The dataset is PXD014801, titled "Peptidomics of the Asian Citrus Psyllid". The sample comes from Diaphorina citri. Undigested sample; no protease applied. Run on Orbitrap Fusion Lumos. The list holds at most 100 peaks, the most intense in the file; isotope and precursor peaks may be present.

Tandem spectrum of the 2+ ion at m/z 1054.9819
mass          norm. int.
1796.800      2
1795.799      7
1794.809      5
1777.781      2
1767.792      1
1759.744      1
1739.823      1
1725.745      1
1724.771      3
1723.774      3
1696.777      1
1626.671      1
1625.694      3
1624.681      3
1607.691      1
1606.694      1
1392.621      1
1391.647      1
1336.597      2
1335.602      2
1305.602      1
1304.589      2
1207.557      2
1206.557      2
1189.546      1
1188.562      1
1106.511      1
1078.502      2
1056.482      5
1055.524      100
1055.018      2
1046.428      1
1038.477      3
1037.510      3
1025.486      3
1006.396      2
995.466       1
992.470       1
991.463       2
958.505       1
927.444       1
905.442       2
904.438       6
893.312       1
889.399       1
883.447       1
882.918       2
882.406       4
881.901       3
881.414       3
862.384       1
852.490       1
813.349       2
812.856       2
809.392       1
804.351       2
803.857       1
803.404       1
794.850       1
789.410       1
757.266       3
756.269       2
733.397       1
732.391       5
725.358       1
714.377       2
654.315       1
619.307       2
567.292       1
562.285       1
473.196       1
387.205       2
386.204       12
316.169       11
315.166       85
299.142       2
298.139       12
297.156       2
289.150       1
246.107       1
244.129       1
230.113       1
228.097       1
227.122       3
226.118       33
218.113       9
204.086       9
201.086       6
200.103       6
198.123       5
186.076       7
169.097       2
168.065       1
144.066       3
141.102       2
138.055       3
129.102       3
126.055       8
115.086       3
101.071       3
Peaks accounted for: 101.071 (imm. Q); 141.102 (int AP-CO); 169.097 (int AP); 198.123 (int PQ-CO); 200.103 (y2-H2O); 201.086 (y2-NH3); 218.113 (y2); 226.118 (int PQ); 227.122 (int PQ iso1); 228.097 (b3-H2O); 246.107 (b3); 297.156 (y3-H2O); 298.139 (y3-NH3); 299.142 (y3-NH3 iso1); 315.166 (y3); 316.169 (y3 iso1); 386.204 (y4); 387.205 (y4 iso1); 473.196 (b6-H2O); 619.307 (b7); 714.377 (b8-H2O); 732.391 (b8); 733.397 (b8 iso1); 789.410 (b9); 803.857 (b17-H2O^2); 804.351 (b17-NH3^2); 812.856 (b17^2); 862.384 (b18^2); 889.399 (b19-NH3^2); 904.438 (b10); 905.442 (b10 iso1); 991.463 (b11); 992.470 (b11 iso1); 995.466 (y21-H2O^2); 1078.502 (b12); 1188.562 (b13-H2O); 1189.546 (b13-NH3); 1206.557 (b13); 1207.557 (b13 iso1); 1335.602 (b14); 1336.597 (b14 iso1); 1606.694 (b17-H2O); 1607.691 (b17-NH3); 1624.681 (b17); 1625.694 (b17 iso1); 1723.774 (b18); 1724.771 (b18 iso1); 1777.781 (b19-NH3); 1794.809 (b19); 1795.799 (b19 iso1); 1796.800 (b19 iso2)
Top hit: TSGASSKLGDSSQESSDVAPQA [99%]
Modifications: none | Molecular formula: C83H137N25O39 | Theoretical neutral mass: 2107.9505 Da | Bonds covered: 13 of 21 | Source protein: Uncharacterized protein LOC103523210 (LOC103523210, A0A1S3DR14) | Species: Diaphorina citri | Precursor neutral mass: 2107.949 Da | Order taken from the database: T1-G3, A4-K7, S15-D17, Q21-A22